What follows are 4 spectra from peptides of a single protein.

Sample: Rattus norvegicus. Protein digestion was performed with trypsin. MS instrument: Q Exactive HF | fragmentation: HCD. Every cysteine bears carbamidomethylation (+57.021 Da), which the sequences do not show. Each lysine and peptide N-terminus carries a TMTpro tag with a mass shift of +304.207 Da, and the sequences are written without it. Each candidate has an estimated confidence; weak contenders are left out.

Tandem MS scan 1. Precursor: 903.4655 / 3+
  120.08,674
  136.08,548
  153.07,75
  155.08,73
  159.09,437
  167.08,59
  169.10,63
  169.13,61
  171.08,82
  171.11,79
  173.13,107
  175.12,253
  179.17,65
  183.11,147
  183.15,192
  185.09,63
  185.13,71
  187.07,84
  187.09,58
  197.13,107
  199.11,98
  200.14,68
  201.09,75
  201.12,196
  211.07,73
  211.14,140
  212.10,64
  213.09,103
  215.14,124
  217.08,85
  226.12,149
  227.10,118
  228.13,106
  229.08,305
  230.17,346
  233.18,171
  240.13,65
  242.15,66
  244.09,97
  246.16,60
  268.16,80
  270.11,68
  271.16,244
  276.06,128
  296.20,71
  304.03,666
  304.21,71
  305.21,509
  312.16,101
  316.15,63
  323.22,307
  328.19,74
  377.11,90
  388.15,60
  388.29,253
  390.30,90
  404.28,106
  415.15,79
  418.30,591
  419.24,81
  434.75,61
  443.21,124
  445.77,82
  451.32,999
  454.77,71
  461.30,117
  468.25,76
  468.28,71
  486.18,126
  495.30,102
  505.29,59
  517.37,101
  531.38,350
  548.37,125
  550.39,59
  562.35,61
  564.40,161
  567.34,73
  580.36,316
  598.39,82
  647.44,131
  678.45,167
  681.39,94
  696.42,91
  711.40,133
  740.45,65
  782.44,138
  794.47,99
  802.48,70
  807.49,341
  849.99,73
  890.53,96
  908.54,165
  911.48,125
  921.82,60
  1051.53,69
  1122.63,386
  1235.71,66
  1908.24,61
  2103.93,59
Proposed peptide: LLFETVDICDTWEAMEK
Estimated probability: 0.99
Next best: nothing close
Assigned peaks: {"imm(F)": 120.08, "imm(W)": 159.09, "intact tag": 305.21, "int TVD": 316.15, "int VDI": 328.19, "int CDT": 377.11, "a1": 390.30, "b1": 418.30, "y1": 451.32, "b2": 531.38, "y2-H2O": 562.35, "y2": 580.36, "b3": 678.45, "y3": 711.40, "y4": 782.44, "b4": 807.49, "b5-H2O": 890.53, "b5": 908.54, "y5": 911.48, "b7": 1122.63, "b8": 1235.71}

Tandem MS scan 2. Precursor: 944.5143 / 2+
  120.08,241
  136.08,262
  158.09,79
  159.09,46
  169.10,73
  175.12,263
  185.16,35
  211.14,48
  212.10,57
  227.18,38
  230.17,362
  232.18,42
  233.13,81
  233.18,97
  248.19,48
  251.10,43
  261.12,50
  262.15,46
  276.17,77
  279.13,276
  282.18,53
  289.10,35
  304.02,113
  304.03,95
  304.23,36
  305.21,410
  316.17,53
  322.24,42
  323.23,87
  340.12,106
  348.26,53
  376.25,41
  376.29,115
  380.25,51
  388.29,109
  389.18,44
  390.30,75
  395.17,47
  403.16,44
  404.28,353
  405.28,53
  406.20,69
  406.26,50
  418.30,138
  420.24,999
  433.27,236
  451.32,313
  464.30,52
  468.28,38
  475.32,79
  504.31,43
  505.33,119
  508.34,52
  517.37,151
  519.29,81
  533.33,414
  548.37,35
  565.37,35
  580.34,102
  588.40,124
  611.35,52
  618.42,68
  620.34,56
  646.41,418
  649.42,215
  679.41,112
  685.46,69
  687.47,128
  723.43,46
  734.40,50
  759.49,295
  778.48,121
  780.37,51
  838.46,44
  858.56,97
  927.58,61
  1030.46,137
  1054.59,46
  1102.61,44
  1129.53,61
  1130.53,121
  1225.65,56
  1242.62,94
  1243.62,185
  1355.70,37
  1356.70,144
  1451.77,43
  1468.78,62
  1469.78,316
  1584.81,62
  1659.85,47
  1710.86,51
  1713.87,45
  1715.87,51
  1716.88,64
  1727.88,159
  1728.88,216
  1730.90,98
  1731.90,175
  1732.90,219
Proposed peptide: DIILVSYCTLGSSR
Estimated probability: 0.99
Next best: nothing close
Assigned peaks: {"imm(Y)": 136.08, "y1-NH3": 158.09, "y1": 175.12, "y2": 262.15, "intact tag": 305.21, "y4-NH3": 389.18, "y4": 406.20, "b1": 420.24, "a2": 505.33, "y5": 519.29, "b2": 533.33, "a3": 618.42, "y6": 620.34, "b3": 646.41, "b4": 759.49, "y7": 780.37, "b5": 858.56, "b6-H2O": 927.58, "y9": 1030.46, "y10": 1129.53, "y11": 1242.62, "y12": 1355.70, "y13": 1468.78}

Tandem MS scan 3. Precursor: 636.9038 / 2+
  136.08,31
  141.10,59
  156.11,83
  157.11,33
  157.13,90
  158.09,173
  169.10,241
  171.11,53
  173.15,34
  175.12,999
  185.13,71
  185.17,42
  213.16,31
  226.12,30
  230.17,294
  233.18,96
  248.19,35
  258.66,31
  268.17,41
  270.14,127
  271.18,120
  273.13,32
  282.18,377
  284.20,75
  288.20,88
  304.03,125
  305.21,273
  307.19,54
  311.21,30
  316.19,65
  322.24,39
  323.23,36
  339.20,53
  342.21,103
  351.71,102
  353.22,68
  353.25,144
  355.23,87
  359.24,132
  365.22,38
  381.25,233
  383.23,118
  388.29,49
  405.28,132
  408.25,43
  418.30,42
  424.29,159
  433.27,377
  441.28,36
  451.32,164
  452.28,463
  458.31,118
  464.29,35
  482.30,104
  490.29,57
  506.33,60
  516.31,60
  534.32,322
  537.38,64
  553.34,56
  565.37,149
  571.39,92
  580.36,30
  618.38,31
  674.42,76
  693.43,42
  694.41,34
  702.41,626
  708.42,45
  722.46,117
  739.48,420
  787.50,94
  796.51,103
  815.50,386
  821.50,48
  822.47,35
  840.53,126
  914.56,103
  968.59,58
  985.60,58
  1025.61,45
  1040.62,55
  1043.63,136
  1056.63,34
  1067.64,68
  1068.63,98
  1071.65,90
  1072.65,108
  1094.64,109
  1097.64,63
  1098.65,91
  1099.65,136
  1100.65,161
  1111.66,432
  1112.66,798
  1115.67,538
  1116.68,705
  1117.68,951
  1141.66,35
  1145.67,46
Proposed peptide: QTPALVALR
Estimated probability: 0.99
Next best: nothing close
Assigned peaks: {"y1-H2O": 157.11, "y1-NH3": 158.09, "y1": 175.12, "int TPA": 270.14, "y2-NH3": 271.18, "int PAL": 282.18, "int ALV": 284.20, "y2": 288.20, "intact tag": 305.21, "y3-NH3": 342.21, "int ALVA": 355.23, "y3": 359.24, "int PALV": 381.25, "int TPAL": 383.23, "a1": 405.28, "b1": 433.27, "y4-NH3": 441.28, "int PALVA": 452.28, "y4": 458.31, "a2": 506.33, "b2-H2O": 516.31, "b2": 534.32, "int PALVAL": 565.37, "y5": 571.39, "a4": 674.42, "b4": 702.41, "y7-NH3": 722.46, "y7": 739.48, "a5": 787.50, "b5": 815.50, "y8": 840.53, "b6": 914.56, "b7": 985.60}

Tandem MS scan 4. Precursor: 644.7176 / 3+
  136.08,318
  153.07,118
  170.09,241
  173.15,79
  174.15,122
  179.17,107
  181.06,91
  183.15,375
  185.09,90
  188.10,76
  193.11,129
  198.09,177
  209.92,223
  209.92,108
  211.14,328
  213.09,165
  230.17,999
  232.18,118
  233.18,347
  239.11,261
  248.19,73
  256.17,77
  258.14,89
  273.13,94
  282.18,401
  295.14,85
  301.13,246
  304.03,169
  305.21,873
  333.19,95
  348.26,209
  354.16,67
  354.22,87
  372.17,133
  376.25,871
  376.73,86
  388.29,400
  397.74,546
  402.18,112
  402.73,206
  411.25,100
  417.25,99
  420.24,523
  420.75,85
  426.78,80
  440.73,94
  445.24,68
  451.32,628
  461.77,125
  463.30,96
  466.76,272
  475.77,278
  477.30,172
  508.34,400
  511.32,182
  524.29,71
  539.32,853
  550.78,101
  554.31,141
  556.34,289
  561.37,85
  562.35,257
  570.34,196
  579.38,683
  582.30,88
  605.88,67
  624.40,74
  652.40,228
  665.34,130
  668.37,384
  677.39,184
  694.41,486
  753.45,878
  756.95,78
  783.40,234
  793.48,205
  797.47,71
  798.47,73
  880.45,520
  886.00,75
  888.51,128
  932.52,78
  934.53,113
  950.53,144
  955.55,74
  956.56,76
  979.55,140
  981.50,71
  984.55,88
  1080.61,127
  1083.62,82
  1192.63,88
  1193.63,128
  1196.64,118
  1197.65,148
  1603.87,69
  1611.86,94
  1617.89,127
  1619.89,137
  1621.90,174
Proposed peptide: DKTWVDQK
Estimated probability: 0.99
Next best: nothing close
Assigned peaks: {"intact tag": 305.21, "b1": 420.24, "b2++": 426.78, "y1": 451.32, "b3++": 477.30, "y2-H2O": 561.37, "y2-NH3": 562.35, "b4++": 570.34, "y2": 579.38, "b6++": 677.39, "y3": 694.41, "y7++": 756.95, "y4": 793.48, "y5": 979.55, "y6": 1080.61}

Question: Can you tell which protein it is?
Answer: 3-alpha-hydroxysteroid dehydrogenase (Akr1c9, P23457).

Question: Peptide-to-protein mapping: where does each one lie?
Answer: LLFETVDICDTWEAMEK (137-153), DIILVSYCTLGSSR (210-223), DKTWVDQK (224-231), QTPALVALR (250-258).

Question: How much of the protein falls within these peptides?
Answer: They account for 48 of the protein's 322 residues (15%).